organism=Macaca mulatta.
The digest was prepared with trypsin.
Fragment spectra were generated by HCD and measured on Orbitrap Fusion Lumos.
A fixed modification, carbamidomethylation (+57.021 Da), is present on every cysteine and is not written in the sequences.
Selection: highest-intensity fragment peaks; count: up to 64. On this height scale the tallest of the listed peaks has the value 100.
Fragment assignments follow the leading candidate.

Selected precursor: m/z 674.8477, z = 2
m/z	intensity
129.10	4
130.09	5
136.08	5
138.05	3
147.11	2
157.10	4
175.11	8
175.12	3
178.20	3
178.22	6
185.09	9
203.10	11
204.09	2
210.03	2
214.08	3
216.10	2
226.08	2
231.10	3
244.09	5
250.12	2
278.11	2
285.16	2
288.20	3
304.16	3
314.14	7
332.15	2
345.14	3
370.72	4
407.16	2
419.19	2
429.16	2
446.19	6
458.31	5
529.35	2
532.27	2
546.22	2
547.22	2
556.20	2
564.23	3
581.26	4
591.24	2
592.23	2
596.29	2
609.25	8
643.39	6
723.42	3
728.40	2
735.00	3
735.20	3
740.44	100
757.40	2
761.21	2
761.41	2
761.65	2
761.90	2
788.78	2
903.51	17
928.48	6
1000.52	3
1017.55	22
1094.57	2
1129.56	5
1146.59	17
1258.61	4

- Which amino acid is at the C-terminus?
  The residue is arginine (R).

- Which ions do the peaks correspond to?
  y1 175.12, y2 288.20, y4 458.31, y5 529.35, y6 643.39, y7 740.44, y7++ 370.72, y8 903.51, y9 1017.55, y10 1146.59, b2 203.10, b3 332.15, b4 446.19, b5 609.25, y7-NH3 723.42, y9-NH3 1000.52, y10-NH3 1129.56, b2-H2O 185.09, b3-H2O 314.14, b4-NH3 429.16, b5-H2O 591.24, a2 175.11, a5 581.26, int EN-CO 216.10, int EN-H2O 226.08, int TE 231.10, int EN 244.09, int NY-CO 250.12, int NY 278.11, int TEN 345.14, int ENY 407.16, imm. Y 136.08

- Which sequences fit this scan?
  TTENYPNAGLIR
Assignment confidence: confident, 99%

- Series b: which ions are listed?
  b2, b3, b4 and b5.

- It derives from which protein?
  Kringle domain-containing protein (EGK_15486, G7MR06), residues 47 to 58.